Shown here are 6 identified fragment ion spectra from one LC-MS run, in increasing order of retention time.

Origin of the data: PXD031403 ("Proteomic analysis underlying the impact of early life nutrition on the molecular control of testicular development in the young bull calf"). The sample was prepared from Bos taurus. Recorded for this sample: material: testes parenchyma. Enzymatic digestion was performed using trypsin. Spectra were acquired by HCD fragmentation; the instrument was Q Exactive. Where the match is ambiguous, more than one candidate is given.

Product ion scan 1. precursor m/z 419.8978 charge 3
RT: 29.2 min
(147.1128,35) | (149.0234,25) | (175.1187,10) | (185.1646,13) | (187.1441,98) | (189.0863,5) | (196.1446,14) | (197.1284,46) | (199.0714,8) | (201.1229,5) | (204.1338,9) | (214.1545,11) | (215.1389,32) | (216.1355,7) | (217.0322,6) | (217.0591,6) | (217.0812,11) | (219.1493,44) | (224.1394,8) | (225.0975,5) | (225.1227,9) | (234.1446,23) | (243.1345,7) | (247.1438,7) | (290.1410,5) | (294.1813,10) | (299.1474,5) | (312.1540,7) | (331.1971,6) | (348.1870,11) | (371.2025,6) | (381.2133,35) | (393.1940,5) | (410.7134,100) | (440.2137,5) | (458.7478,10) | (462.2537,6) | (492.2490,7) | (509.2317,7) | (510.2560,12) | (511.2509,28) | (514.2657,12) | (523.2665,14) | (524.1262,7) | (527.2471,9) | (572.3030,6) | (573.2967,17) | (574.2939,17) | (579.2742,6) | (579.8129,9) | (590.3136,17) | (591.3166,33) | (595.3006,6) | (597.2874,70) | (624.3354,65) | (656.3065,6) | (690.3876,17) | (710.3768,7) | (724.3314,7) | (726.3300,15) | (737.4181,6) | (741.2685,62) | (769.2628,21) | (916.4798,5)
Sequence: VLESLDRPNSK (prob. 90%)
Peaks accounted for:
m/z 147.1128: y1
m/z 185.1646: a2
m/z 216.1355: y2-H2O
m/z 234.1446: y2
m/z 348.1870: y3
m/z 458.7478: y8++
m/z 514.2657: y9-H2O++
m/z 523.2665: y9++
m/z 579.8129: y10++
m/z 916.4798: y8

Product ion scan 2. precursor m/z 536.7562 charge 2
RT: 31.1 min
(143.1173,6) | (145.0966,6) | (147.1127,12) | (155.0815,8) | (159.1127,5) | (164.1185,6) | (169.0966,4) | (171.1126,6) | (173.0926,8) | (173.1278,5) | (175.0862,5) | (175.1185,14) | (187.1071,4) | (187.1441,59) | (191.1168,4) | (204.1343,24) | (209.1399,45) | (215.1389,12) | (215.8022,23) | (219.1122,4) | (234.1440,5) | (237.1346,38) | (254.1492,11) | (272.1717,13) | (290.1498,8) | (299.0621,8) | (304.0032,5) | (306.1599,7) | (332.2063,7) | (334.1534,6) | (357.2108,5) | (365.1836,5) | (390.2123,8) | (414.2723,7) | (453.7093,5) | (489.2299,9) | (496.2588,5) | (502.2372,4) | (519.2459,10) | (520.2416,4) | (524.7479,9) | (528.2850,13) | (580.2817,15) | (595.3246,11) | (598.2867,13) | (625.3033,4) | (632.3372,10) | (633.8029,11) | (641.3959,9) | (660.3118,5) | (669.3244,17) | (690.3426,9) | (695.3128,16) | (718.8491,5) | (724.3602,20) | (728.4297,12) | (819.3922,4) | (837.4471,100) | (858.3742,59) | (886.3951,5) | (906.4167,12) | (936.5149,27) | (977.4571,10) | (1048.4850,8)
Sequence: TLYDNYQR (prob. 99%)
Peaks accounted for:
m/z 175.1185: y1
m/z 187.1441: a2
m/z 215.1389: b2
m/z 580.2817: y4
m/z 695.3128: y5
m/z 858.3742: y6
Likely interfering peptide: ATVAAFAASEGHSHPR/3 at m/z 536.93, with b2 173.0926, y2 272.1717, y4 496.2588, b7 632.3372, y6 690.3426, y8 906.4167, y9 977.4571, y10 1048.4850

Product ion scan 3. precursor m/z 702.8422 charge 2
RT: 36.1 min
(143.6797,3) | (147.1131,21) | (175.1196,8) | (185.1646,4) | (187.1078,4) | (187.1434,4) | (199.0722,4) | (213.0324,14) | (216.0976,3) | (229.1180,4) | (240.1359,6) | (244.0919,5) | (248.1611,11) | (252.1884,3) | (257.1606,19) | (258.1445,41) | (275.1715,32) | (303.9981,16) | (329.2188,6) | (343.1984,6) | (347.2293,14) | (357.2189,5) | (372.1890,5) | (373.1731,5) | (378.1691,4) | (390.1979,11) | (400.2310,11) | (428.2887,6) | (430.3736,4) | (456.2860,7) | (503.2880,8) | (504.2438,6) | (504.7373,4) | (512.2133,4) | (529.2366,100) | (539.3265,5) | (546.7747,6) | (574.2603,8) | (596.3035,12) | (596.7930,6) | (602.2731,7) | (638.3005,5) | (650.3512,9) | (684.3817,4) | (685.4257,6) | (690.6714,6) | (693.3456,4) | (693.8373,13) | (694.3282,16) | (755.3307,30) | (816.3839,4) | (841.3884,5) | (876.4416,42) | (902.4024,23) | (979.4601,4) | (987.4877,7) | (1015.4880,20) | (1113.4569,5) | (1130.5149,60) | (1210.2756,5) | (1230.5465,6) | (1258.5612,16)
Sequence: RAEGDPEFLDQK (prob. 99%)
Peaks accounted for:
m/z 147.1131: y1
m/z 216.0976: internal DQ-CO
m/z 229.1180: internal LD
m/z 244.0919: internal DQ
m/z 257.1606: y2-H2O
m/z 258.1445: y2-NH3
m/z 275.1715: y2
m/z 372.1890: y3-H2O
m/z 373.1731: y3-NH3
m/z 378.1691: b7++
m/z 390.1979: y3
m/z 503.2880: y4
m/z 504.2438: internal FLDQ
m/z 512.2133: b5-NH3
m/z 529.2366: b5
m/z 650.3512: y5
m/z 693.8373: prec-H2O++
m/z 694.3282: prec-NH3++
m/z 755.3307: b7
m/z 876.4416: y7
m/z 902.4024: b8
m/z 987.4877: a9
m/z 1015.4880: b9
m/z 1130.5149: b10
m/z 1258.5612: b11

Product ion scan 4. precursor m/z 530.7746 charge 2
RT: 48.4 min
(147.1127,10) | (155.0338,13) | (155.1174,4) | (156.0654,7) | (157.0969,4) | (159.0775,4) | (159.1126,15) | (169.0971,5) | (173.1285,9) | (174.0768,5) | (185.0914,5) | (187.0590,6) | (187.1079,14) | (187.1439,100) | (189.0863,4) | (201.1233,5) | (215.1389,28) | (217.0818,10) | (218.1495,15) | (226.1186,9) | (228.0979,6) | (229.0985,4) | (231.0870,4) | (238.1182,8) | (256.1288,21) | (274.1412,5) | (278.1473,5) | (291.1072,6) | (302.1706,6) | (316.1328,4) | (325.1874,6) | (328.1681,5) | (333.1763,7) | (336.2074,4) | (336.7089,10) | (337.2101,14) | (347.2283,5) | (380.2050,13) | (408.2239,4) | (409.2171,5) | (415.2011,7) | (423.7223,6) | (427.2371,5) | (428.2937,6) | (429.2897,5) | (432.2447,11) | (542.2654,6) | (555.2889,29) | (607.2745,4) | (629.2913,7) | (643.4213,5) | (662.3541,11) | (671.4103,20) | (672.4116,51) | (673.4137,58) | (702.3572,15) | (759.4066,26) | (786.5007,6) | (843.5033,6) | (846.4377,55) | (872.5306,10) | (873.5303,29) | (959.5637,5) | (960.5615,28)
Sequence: GSTLFPPEGR (prob. 90%)
Peaks accounted for:
m/z 228.0979: b3-H2O
m/z 278.1473: y5++
m/z 408.2239: y7++
m/z 555.2889: y5
m/z 702.3572: y6

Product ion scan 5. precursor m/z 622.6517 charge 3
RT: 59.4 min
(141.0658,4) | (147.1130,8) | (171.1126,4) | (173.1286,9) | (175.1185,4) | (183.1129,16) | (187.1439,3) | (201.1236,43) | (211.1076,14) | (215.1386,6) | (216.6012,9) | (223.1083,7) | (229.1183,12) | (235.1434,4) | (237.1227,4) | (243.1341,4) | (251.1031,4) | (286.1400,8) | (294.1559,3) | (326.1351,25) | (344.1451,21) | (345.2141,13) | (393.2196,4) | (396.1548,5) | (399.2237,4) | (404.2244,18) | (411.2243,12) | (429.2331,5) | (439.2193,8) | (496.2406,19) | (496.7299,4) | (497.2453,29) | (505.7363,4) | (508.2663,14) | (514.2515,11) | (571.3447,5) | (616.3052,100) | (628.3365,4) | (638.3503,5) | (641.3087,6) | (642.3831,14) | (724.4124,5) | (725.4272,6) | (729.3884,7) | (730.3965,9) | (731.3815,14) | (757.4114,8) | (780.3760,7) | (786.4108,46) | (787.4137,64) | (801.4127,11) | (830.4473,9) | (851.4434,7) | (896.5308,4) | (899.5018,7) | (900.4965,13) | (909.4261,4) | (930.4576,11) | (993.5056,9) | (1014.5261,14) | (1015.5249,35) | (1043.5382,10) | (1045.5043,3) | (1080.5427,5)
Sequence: RNPEPWETVDPTVPTK (prob. 90%)
Peaks accounted for:
m/z 147.1130: y1
m/z 345.2141: y3
m/z 496.7299: b8-H2O++
m/z 497.2453: b4
m/z 505.7363: b8++
m/z 642.3831: y6
m/z 757.4114: y7
m/z 780.3760: b6
m/z 909.4261: b7
Likely interfering peptide: YSYVC(+57.02)PDLVK/2 at m/z 622.31, with b2 251.1031, y5 571.3447, y6 731.3815, y7 830.4473, y8 993.5056, y9 1080.5427

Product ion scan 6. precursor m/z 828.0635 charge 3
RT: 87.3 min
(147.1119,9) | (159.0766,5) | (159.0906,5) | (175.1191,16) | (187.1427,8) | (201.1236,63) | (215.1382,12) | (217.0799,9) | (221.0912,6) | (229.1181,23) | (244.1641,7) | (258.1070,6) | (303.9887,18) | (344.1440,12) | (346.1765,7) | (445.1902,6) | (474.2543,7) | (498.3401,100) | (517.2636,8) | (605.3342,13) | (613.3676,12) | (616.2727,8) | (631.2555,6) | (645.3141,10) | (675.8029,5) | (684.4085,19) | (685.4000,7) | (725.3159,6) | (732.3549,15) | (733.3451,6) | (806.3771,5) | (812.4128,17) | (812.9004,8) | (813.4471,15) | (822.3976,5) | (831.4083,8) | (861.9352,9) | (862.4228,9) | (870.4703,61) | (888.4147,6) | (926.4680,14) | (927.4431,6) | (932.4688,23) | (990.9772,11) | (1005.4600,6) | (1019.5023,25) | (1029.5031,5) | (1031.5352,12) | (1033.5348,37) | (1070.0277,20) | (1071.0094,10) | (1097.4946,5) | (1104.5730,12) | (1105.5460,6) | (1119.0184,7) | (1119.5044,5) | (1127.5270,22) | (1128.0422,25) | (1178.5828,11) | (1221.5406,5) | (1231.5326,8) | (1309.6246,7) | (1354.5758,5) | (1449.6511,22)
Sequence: DLDTGEEVTRDFAYGEADPLIR (prob. 99%)
Peaks accounted for:
m/z 159.0766: internal TG
m/z 175.1191: y1
m/z 201.1236: a2
m/z 217.0799: internal DT
m/z 221.0912: internal YG
m/z 229.1181: b2
m/z 258.1070: internal GEA
m/z 344.1440: b3
m/z 445.1902: b4
m/z 498.3401: y4
m/z 517.2636: y9++
m/z 613.3676: y5
m/z 616.2727: b11++
m/z 631.2555: b6
m/z 684.4085: y6
m/z 725.3159: b13++
m/z 812.4128: y14++
m/z 813.4471: y7
m/z 822.3976: prec-NH3+++
m/z 861.9352: y15++
m/z 870.4703: y8
m/z 926.4680: y16++
m/z 990.9772: y17++
m/z 1019.5023: y18++
m/z 1033.5348: y9
m/z 1070.0277: y19++
m/z 1104.5730: y10
m/z 1119.0184: y20-NH3++
m/z 1127.5270: y20++
m/z 1231.5326: b11
m/z 1449.6511: b13